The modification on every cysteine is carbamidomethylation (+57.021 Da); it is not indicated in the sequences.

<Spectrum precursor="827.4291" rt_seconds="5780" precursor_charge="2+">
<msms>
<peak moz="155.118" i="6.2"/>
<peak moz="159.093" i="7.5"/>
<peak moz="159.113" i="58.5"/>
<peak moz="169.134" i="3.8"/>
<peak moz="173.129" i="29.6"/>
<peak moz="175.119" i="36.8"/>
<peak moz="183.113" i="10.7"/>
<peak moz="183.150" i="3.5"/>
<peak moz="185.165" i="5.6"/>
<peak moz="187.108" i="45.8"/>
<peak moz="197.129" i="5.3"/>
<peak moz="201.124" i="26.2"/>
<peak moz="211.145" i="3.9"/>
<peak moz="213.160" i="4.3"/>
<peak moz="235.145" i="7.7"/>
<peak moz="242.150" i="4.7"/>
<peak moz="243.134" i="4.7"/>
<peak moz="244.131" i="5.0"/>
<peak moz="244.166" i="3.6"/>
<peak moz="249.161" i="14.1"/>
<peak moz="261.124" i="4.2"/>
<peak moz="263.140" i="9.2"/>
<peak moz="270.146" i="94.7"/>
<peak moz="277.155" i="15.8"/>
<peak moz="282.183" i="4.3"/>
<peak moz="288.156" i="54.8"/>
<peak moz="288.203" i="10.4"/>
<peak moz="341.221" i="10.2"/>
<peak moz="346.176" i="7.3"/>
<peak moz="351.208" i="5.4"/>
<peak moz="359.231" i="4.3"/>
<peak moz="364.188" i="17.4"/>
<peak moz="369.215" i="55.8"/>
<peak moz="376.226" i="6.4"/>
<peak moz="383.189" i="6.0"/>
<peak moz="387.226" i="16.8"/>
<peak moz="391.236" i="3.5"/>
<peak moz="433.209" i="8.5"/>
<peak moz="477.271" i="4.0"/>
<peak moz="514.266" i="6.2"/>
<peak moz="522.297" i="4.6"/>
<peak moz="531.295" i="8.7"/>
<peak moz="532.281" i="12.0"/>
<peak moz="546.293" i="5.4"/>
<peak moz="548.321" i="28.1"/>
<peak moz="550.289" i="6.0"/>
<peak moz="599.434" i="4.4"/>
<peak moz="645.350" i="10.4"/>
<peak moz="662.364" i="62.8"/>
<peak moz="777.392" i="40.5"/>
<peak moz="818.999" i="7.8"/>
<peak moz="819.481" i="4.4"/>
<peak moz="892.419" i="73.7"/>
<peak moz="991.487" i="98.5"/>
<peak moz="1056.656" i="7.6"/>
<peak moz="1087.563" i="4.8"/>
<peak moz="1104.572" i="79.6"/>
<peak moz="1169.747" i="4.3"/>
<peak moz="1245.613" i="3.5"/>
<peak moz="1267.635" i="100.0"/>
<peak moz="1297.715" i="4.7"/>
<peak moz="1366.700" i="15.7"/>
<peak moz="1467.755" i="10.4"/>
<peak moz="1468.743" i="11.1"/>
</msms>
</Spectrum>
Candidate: SVTVYLVN[+0.9840]DNPYIR
Match confidence: almost certain
Mods: deamidation on N8
Chemical formula: C75H116N18O24
Precursor mass error: +1.6 ppm
Share of listed intensity explained: 87%
Species: Bombyx mori
Labelled peaks: y1 = 175.119 | y2 = 288.203 | y4 = 548.321 | y5 = 662.364 | y6 = 777.392 | y7 = 892.419 | y8 = 991.487 | y9 = 1104.572 | y10 = 1267.635 | y11 = 1366.700 | y12 = 1467.755 | b2 = 187.108 | b3 = 288.156 | b4 = 387.226 | b5 = 550.289 | y4-NH3 = 531.295 | b3-H2O = 270.146 | b4-H2O = 369.215 | b5-H2O = 532.281 | a2 = 159.113 | a4 = 359.231 | a5 = 522.297 | internal VT-CO = 173.129 | internal VT-H2O = 183.113 | internal LV-CO = 185.165 | internal VT = 201.124 | internal LV = 213.160 | internal VY-CO = 235.145 | internal YL-CO = 249.161 | internal PY = 261.124 | internal VY = 263.140 | internal YL = 277.155 | internal TVY-H2O = 346.176 | internal TVY = 364.188 | internal VYL = 376.226 | internal TVYL = 477.271

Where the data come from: Material from Bombyx mori was analysed. Sample conditions: material: whole animal; time: pupa, day 3 post-pupation; stage: pupa. For digestion, trypsin was used. For these measurements the instrument was Orbitrap Exploris 480 and fragmentation was done by HCD.